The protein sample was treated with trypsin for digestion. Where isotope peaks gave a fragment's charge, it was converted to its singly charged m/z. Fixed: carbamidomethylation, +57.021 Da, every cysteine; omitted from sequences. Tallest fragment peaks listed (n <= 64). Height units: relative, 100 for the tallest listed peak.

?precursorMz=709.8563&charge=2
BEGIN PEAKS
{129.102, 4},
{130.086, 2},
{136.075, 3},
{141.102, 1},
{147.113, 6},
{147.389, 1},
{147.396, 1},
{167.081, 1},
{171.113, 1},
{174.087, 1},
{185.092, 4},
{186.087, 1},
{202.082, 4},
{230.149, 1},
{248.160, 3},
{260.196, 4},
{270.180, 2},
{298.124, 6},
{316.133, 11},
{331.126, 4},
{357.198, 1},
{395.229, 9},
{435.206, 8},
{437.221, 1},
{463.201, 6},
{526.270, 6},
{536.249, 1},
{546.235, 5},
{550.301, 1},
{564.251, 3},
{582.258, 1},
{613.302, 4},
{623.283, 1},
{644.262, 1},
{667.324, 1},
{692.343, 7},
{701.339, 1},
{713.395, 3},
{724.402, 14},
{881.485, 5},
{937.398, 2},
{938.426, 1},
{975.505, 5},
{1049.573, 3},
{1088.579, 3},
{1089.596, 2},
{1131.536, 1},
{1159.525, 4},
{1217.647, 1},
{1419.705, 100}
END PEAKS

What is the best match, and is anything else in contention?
{"NSEINHPFGYLK": "99%"}

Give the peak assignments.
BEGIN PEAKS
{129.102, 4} [y1-H2O],
{130.086, 2} [y1-NH3],
{136.075, 3} [immonium Y],
{141.102, 1} [?],
{147.113, 6} [y1],
{147.389, 1} [?],
{147.396, 1} [?],
{167.081, 1} [?],
{171.113, 1} [?],
{174.087, 1} [a2],
{185.092, 4} [?],
{186.087, 1} [?],
{202.082, 4} [b2],
{230.149, 1} [?],
{248.160, 3} [?],
{260.196, 4} [y2],
{270.180, 2} [?],
{298.124, 6} [?],
{316.133, 11} [?],
{331.126, 4} [b3],
{357.198, 1} [?],
{395.229, 9} [?],
{435.206, 8} [?],
{437.221, 1} [?],
{463.201, 6} [?],
{526.270, 6} [?],
{536.249, 1} [?],
{546.235, 5} [?],
{550.301, 1} [?],
{564.251, 3} [?],
{582.258, 1} [?],
{613.302, 4} [?],
{623.283, 1} [?],
{644.262, 1} [?],
{667.324, 1} [?],
{692.343, 7} [?],
{701.339, 1} [precursor-NH3++],
{713.395, 3} [?],
{724.402, 14} [y6],
{881.485, 5} [?],
{937.398, 2} [?],
{938.426, 1} [?],
{975.505, 5} [y8],
{1049.573, 3} [?],
{1088.579, 3} [y9],
{1089.596, 2} [?],
{1131.536, 1} [?],
{1159.525, 4} [b10],
{1217.647, 1} [y10],
{1419.705, 100} [?]
END PEAKS

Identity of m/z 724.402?
The identity of the m/z 724.402 peak is y6: the last 6 residues (PFGYLK), charge 1+.

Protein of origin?
Integrator complex subunit 6 isoform X1 (LOC118273386, A0A9R0ENU6, Spodoptera frugiperda), residues 391 to 402; it is shared, with other genes numbering 2.

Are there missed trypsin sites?
The peptide contains none.

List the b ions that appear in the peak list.
b2, b3 and b10.